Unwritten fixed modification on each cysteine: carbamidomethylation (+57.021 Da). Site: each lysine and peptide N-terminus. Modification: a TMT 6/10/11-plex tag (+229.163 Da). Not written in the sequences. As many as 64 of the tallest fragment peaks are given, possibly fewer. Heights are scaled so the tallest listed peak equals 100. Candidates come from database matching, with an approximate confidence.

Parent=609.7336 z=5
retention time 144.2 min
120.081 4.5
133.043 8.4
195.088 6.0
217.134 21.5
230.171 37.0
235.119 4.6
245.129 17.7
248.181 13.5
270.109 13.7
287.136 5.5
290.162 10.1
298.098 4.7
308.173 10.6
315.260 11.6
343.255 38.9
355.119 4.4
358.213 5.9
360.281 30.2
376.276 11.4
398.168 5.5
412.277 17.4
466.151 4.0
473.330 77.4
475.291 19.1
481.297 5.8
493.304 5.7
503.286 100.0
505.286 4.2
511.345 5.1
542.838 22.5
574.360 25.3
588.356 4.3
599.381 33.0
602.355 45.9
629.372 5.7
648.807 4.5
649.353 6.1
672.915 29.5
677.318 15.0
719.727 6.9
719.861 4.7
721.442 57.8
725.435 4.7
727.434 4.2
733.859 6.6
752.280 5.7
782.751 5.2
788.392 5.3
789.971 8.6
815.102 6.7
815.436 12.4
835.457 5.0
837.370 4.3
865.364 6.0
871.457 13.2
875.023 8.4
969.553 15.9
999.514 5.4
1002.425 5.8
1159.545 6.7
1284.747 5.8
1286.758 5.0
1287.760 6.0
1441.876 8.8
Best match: LCVPGDQCHGLHPFIVQIRDPK (very high, 99%)
PTMs: only the fixed ones
Formula: C130[13C]8H220N36[15N]2O35S2
Monoisotopic mass: 3043.6254 Da
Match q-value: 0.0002
Protein match: Peroxisomal acyl-coenzyme A oxidase 3 (ACOX3, O15254)
Species: Homo sapiens
Order not fixed by the main ion series: G5-D6, Q17-R19
What each peak is:
120.081 4.5 immonium F
133.043 8.4 immonium C(cam)
195.088 6.0 int HG
217.134 21.5 int PF-CO
230.171 37.0 tag ion
235.119 4.6 int HP
245.129 17.7 int PF
248.181 13.5 ?
270.109 13.7 int PGD
287.136 5.5 ?
290.162 10.1 ?
298.098 4.7 int CH
308.173 10.6 int HGL
315.260 11.6 a1+
343.255 38.9 b1+
355.119 4.4 int CHG
358.213 5.9 int PFI
360.281 30.2 ?
376.276 11.4 y1+
398.168 5.5 int PGDQ
412.277 17.4 ?
466.151 4.0 ?
473.330 77.4 y2+
475.291 19.1 a2+
481.297 5.8 y10+++
493.304 5.7 y6++
503.286 100.0 b2+
505.286 4.2 ?
511.345 5.1 ?
542.838 22.5 y7++
574.360 25.3 a3+
588.356 4.3 y3+
599.381 33.0 y8++
602.355 45.9 b3+
629.372 5.7 y14+++
648.807 4.5 b9++
649.353 6.1 ?
672.915 29.5 y9++
677.318 15.0 b10++
719.727 6.9 ?
719.861 4.7 ?
721.442 57.8 y10++
725.435 4.7 ?
727.434 4.2 y4-NH3+
733.859 6.6 b11++
752.280 5.7 ?
782.751 5.2 y18+++
788.392 5.3 ?
789.971 8.6 y11++
815.102 6.7 y19+++
815.436 12.4 y19+++ iso1
835.457 5.0 ?
837.370 4.3 ?
865.364 6.0 ?
871.457 13.2 b6+
875.023 8.4 y13++
969.553 15.9 ?
999.514 5.4 b7+
1002.425 5.8 ?
1159.545 6.7 b8+
1284.747 5.8 ?
1286.758 5.0 ?
1287.760 6.0 ?
1441.876 8.8 y10+

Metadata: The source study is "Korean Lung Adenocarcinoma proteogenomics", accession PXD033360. Species of origin: Homo sapiens. Sample conditions: material: lung tissue; clinical group: never-smoker lung adenocarcinoma without EGFR or ALK alteration; extract: tryptic peptides, high-pH reversed-phase fraction, global proteome; fraction: 17. Proteolysis: trypsin. The spectra come from Q Exactive, and fragmentation was by HCD.